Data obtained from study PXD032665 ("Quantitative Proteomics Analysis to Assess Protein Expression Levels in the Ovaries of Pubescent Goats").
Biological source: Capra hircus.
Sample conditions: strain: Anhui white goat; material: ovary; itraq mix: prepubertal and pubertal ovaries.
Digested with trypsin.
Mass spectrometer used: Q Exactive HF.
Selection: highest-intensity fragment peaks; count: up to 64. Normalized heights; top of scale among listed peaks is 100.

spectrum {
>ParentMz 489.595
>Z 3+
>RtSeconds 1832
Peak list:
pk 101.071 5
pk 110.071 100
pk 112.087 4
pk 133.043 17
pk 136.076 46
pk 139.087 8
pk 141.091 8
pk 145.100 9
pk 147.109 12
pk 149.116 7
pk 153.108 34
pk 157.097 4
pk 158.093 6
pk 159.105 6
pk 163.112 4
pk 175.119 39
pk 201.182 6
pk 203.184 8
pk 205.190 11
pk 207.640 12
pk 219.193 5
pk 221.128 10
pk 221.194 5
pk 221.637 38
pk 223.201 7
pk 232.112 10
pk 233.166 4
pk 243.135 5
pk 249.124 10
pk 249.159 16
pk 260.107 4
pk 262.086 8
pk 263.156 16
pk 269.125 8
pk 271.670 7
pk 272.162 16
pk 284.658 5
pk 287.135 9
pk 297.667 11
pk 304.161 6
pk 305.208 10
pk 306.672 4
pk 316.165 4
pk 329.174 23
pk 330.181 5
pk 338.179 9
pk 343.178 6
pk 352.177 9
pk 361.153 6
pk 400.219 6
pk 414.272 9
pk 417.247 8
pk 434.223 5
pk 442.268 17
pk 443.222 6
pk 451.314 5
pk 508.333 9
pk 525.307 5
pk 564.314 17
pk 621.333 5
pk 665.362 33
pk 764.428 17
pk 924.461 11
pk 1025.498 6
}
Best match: (itraq8)-HTC(cam)VTFIER
Chance of being right: 0.65
Not ruled out: (itraq8)-HTC(cam)VTFLER, 0.35
The sequence fits with Ile and with Leu.
Ions assigned (top candidate):
175.119,y1
304.161,y2
417.247,y3
564.314,y4
665.362,y5
764.428,y6
924.461,y7
1025.498,y8
442.268,b1
221.637,b1^2
272.162,b2^2
352.177,b3^2
158.093,y1-NH3
287.135,y2-NH3
400.219,y3-NH3
525.307,b2-H2O
263.156,b2-H2O^2
343.178,b3-H2O^2
414.272,a1
221.128,int TF-CO
232.112,int C(cam)V-CO
243.135,int IE
249.124,int TF
260.107,int C(cam)V
262.086,int TC(cam)
361.153,int TC(cam)V
110.071,imm H
112.087,imm R-NH3
133.043,imm C(cam)